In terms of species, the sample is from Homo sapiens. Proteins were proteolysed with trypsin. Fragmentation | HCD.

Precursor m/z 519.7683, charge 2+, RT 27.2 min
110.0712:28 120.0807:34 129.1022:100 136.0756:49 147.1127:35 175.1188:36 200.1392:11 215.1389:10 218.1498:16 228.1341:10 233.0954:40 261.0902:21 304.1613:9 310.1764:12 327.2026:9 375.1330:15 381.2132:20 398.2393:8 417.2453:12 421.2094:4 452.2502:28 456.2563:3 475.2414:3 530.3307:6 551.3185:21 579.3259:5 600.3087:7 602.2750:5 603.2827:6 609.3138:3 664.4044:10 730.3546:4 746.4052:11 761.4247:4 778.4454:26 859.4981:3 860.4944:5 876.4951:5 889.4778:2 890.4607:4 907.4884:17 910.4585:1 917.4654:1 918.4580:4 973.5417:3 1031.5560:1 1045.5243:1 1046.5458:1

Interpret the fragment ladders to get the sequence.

The precursor at m/z 519.7683 with charge 2+ has a neutral mass of 1037.522 Da.

Starting from water plus a proton (19.018), the y series reads from the C-terminus:
y1 147.1127: +128.0949 = K
y2 218.1498: +71.0371 = A
y3 381.2132: +163.0634 = Y
y4 452.2502: +71.0370 = A
y5 551.3185: +99.0683 = V
y6 664.4044: +113.0859 = L/I
y7 778.4454: +114.0410 = N
y8 907.4884: +129.0430 = E
From: last y ion; to: whole peptide (MH+); difference: 131.04 = M

b ions, from the N-terminus, starting at a proton (1.007):
b2 261.0902: +260.0829 = a gap that fits E + M (order open)
b3 375.1330: +114.0428 = N

The matching peptide is MENLVAYAK; 1037.522 Da is its calculated mass. The ladders do not distinguish L from I.

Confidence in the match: 99%
Ion assignments:
mz,ion
129.1022,y(1)-H2O
136.0756,imm(Y)
233.0954,a(2)
147.1127,y(1)
452.2502,y(4)
778.4454,y(7)
551.3185,y(5)
261.0902,b(2)
381.2132,y(3)
907.4884,y(8)
218.1498,y(2)
375.1330,b(3)
200.1392,y(2)-H2O
664.4044,y(6)
228.1341,int(NL)
327.2026,int(NLV)
398.2393,int(NLVA)
761.4247,y(7)-NH3
890.4607,y(8)-NH3
889.4778,y(8)-H2O